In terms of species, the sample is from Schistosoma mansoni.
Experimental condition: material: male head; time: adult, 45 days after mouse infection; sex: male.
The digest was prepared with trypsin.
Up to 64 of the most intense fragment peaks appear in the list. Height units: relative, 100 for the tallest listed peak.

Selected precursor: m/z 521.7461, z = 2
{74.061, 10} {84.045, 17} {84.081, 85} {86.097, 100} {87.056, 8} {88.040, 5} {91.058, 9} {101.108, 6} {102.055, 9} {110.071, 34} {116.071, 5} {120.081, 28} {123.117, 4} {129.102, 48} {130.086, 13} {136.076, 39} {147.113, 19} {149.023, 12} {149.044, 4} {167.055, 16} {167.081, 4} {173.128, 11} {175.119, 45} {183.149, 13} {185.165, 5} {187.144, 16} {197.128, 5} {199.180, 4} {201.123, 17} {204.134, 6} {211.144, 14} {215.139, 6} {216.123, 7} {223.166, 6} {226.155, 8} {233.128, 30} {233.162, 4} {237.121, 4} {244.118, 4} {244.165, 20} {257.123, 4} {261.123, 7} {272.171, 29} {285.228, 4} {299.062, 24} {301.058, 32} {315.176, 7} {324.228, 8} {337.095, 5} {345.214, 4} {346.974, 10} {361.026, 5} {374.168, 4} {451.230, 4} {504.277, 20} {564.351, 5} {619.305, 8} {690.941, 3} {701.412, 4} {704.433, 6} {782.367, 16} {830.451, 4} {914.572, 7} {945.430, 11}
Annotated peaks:
| m/z | ion |
|---|---|
| 175.119 | y1 +R |
| 504.277 | y4 +ITD |
| 619.305 | y5 +D |
| 782.367 | y6 +Y |
| 945.430 | y7 +Y |
| 261.123 | b2 +PY |
| 374.168 | y3-NH3 |
| 233.128 | a2 |
| 74.061 | Imm-T |
| 86.097 | Imm-L/I |
| 88.040 | Imm-D |
| 136.076 | Imm-Y |
Putative peptide: PYYDITDR
Posterior probability: 85%
Chemical formula: C47H67N11O16
Theoretical neutral mass: 1041.4767 Da
Error: +0.9 ppm
From protein: Dehydrogenase/reductase SDR family member 1 (A0A5K4F1L1)
Protein positions: 114-121
Species: Schistosoma mansoni
Observed mass: 1041.478 Da
Stretches of unproven order: I5-D7